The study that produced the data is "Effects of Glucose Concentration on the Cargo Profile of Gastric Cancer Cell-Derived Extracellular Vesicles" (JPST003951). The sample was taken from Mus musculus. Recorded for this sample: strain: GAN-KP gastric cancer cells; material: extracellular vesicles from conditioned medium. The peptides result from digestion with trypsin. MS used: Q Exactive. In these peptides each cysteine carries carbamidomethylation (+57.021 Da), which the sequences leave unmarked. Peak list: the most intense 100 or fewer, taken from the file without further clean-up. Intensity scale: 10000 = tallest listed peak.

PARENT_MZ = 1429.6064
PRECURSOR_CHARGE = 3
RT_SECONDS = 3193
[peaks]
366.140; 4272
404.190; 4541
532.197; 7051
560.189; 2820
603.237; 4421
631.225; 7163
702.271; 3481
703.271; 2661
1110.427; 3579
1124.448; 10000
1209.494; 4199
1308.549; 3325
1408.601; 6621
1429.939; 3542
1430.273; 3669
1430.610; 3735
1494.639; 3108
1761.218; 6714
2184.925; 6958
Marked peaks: [(404.190, "y4"), (1124.448, "y10"), (560.189, "b4"), (631.225, "b5"), (702.271, "b6"), (1110.427, "b10"), (1209.494, "b11"), (1308.549, "b12"), (1494.639, "b14"), (532.197, "a4"), (603.237, "a5"), (703.271, "b6 isotope")]
Top hit: CFDHAAGTSYVVGETWEKPYQGWM(ox)MVDCTCLGEGN(deam)GR selected as M+1 - 90%
PTMs: oxidation on M24 and deamidation on N35; Intensity explained: 61%; Bond coverage: 9 of 36; Protein's organism: Mus musculus; Measured neutral mass: 4285.797 Da (M+1 peak); Stretches of unproven order: C1-H4, G7-Y10, G13-E14, T15-D27, C28-E33, G34-R37